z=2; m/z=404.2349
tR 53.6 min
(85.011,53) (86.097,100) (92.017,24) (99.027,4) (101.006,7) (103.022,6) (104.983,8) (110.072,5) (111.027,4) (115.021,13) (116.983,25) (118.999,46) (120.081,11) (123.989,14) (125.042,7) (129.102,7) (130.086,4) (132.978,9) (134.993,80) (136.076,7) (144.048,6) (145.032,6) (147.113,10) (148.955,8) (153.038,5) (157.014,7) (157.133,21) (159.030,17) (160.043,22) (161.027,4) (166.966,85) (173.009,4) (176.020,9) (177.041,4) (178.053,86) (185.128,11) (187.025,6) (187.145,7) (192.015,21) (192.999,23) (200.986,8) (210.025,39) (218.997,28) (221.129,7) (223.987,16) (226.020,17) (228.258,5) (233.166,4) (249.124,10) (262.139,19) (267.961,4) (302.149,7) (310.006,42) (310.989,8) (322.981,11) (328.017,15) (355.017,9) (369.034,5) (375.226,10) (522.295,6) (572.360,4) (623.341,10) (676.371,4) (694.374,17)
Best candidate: LATFIDK
Certainty: 50%
Lower-ranked matches: LATFLDK (50%)
Marked peaks, assuming the first: L/I immonium at 86.097, F immonium at 120.081, y1-H2O at 129.102, y1-NH3 at 130.086, y1 at 147.113, a2 at 157.133, b2 at 185.128, y2 at 262.139, y3 at 375.226, y4 at 522.295, y5 at 623.341, y6-H2O at 676.371, y6 at 694.374

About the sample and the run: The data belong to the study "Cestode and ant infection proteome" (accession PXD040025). The sample was taken from Temnothorax nylanderi. The peptides result from digestion with trypsin. The fragmentation method was HCD, and the measurements were made on Q Exactive HF.